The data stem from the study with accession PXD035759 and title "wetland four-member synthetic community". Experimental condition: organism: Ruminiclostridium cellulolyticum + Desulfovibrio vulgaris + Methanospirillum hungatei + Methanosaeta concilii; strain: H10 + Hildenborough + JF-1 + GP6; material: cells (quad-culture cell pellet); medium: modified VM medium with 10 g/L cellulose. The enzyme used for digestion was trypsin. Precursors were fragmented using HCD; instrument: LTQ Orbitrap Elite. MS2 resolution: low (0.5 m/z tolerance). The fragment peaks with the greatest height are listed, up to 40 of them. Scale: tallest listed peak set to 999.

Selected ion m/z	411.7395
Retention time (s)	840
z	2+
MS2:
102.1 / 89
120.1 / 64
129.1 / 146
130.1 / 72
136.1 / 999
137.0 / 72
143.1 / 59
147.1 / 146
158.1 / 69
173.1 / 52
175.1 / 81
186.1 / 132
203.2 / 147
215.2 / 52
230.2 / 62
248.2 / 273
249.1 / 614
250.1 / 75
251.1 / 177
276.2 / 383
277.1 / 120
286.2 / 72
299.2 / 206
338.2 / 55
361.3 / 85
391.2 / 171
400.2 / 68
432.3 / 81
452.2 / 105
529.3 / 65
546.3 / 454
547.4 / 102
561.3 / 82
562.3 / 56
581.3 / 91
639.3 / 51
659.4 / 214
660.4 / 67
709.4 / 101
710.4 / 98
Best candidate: YINAITK (confidence 0.99)
Modifications: none
Elemental formula: C38H63N9O11
Theoretical neutral mass: 821.4647 Da
Precursor mass error: -0.3 ppm
Intensity explained: 43%
Bond coverage: 6 of 6
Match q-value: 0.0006
Source protein: Uncharacterized protein (Ccel_0254, B8I561)
Stretches of unproven order: none
Fragment annotation: 129.1 y1-H2O, 147.1 y1, 230.2 y2-H2O, 248.2 y2, 249.1 a2, 277.1 b2, 361.3 y3, 391.2 b3, 432.3 y4, 529.3 y5-NH3, 546.3 y5, 547.4 y5 13C, 659.4 y6, 660.4 y6 13C